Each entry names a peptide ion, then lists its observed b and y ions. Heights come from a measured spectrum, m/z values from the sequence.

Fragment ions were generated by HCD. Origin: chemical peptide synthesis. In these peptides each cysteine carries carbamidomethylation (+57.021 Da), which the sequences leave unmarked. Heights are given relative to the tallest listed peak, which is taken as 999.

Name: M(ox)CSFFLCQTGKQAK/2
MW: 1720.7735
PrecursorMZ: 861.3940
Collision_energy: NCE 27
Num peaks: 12
147.11 304 y1
308.07 999 b2
395.11 390 b3
531.32 543 y5
542.17 470 b4
689.24 569 b5
787.88 383 y13 2+
920.46 951 y8
1033.55 884 y9
1180.61 992 y10
1327.68 546 y11
1414.71 658 y12

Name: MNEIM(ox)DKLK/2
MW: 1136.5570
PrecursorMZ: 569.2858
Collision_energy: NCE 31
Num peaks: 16
147.11 554 y1
246.09 963 b2
260.20 283 y2
375.13 802 b3
382.22 56 y6 2+
388.29 350 y3
446.74 62 y7 2+
488.22 137 b4
503.32 245 y4
503.77 790 y8 2+
650.35 786 y5
750.28 49 b6
878.37 41 b7
892.48 999 y7
991.46 158 b8
1006.52 742 y8

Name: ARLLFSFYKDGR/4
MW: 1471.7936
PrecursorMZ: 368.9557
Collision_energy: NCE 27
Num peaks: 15
228.15 535 b2
232.14 576 y2
319.67 405 y5 2+
340.50 57 y8 3+
341.23 919 b3
347.17 308 y3
393.20 440 y6 2+
436.72 999 y7 2+
454.31 949 b4
475.26 645 y4
510.25 659 y8 2+
601.38 120 b5
638.33 859 y5
785.39 235 y6
872.43 176 y7

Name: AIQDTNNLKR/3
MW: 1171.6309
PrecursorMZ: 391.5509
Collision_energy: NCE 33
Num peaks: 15
175.12 999 y1
185.13 323 b2
208.65 21 y3 2+
265.67 67 y4 2+
303.21 542 y2
322.70 206 y5 2+
373.22 468 y6 2+
416.30 408 y3
430.73 298 y7 2+
494.76 82 y8 2+
530.34 585 y4
644.38 472 y5
745.43 572 y6
860.46 331 y7
870.43 31 b8

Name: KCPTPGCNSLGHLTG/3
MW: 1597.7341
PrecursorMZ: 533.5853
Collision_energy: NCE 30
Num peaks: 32
177.09 238 y2
244.12 44 b4 2+
289.13 451 b2
290.17 70 y3
292.65 69 b5 2+
299.17 62 y6 2+
321.16 242 b6 2+
342.69 42 y7 2+
386.19 33 b3
399.71 19 y8 2+
401.17 100 b7 2+
427.23 135 y4
458.19 55 b8 2+
479.72 64 y9 2+
484.25 578 y5
487.23 999 b4
501.71 224 b9 2+
556.76 277 y11 2+
597.34 352 y6
641.31 473 b6
655.29 105 b12 2+
655.81 91 y13 2+
684.37 297 y7
711.83 53 b13 2+
762.36 27 b14 2+
798.41 262 y8
801.34 192 b7
915.38 56 b8
958.44 37 y9
1002.41 38 b9
1015.46 39 y10
1112.52 15 y11

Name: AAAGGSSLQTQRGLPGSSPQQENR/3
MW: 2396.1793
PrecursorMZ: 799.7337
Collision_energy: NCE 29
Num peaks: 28
143.08 471 b2
175.12 67 y1
214.12 123 b3
271.14 67 b4
289.16 54 y2
328.16 68 b5
386.19 114 y6 2+
429.71 49 y7 2+
550.26 999 y10 2+
593.30 138 b13 2+
713.36 121 y13 2+
771.37 288 y6
777.39 121 y14 2+
827.92 268 y15 2+
858.41 110 y7
891.95 548 y16 2+
945.44 76 y8
948.49 325 y17 2+
972.47 71 b11
992.00 416 y18 2+
1002.46 157 y9
1035.52 340 y19 2+
1064.03 319 y20 2+
1092.54 646 y21 2+
1099.51 895 y10
1128.06 502 y22 2+
1128.58 655 b12
1298.68 205 b14

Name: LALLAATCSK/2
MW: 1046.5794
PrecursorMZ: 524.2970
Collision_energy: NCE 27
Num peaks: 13
147.11 216 y1
185.13 497 b2
298.21 497 b3
375.69 89 y7 2+
411.30 76 b4
432.24 161 y8 2+
482.33 65 b5
495.22 86 y4
566.26 335 y5
637.30 999 y6
750.38 568 y7
863.47 375 y8
934.50 138 y9

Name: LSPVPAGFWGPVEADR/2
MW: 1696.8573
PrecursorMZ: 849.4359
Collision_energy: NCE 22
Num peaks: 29
175.12 17 y1
201.12 21 b2
290.15 4 y2
298.18 68 b3
361.18 20 y3
397.24 280 b4
490.23 13 y4
494.30 12 b5
565.33 29 b6
622.36 21 b7
651.32 956 y12 2+
686.35 32 y6
700.85 11 y13 2+
743.37 103 y7
749.38 999 y14 2+
769.42 51 b8
792.89 100 y15 2+
929.45 91 y8
955.50 44 b9
1012.53 15 b10
1076.52 39 y9
1133.54 68 y10
1204.57 28 y11
1208.65 6 b12
1301.63 824 y12
1337.69 10 b13
1400.70 19 y13
1497.75 20 y14
1523.75 4 b15

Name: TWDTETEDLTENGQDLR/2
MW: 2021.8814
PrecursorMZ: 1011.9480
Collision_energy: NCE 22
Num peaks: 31
175.12 192 y1
288.13 368 b2
288.20 228 y2
403.16 264 b3
403.23 191 y3
504.21 179 b4
531.29 113 y4
588.31 357 y5
633.25 267 b5
702.35 550 y6
734.30 124 b6
810.87 71 y14 2+
831.40 534 y7
863.34 201 b7
868.38 111 y15 2+
932.44 999 y8
961.42 80 y16 2+
978.37 253 b8
1045.53 380 y9
1091.45 361 b9
1160.55 585 y10
1192.50 182 b10
1289.60 426 y11
1321.54 88 b11
1390.64 617 y12
1435.59 65 b12
1492.61 29 b13
1519.69 191 y13
1620.73 247 y14
1735.76 380 y15
1848.78 39 b16

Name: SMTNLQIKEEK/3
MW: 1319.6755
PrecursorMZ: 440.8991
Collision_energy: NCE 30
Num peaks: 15
147.11 243 y1
219.08 334 b2
276.16 328 y2
320.13 32 b3
387.72 33 y6 2+
405.20 190 y3
444.26 286 y7 2+
501.28 304 y8 2+
533.29 390 y4
551.81 999 y9 2+
617.33 89 y10 2+
646.38 466 y5
774.44 394 y6
887.52 494 y7
1001.56 90 y8

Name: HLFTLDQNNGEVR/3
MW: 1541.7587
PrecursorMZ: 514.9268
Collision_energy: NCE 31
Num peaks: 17
175.12 684 y1
251.15 903 b2
274.19 777 y2
364.19 42 b6 2+
398.22 377 b3
403.23 186 y3
460.25 999 y4
499.27 844 b4
542.26 48 b9 2+
574.29 820 y5
612.35 468 b5
688.34 787 y6
727.38 572 b6
816.40 133 y7
855.44 210 b7
931.42 112 y8
969.48 75 b8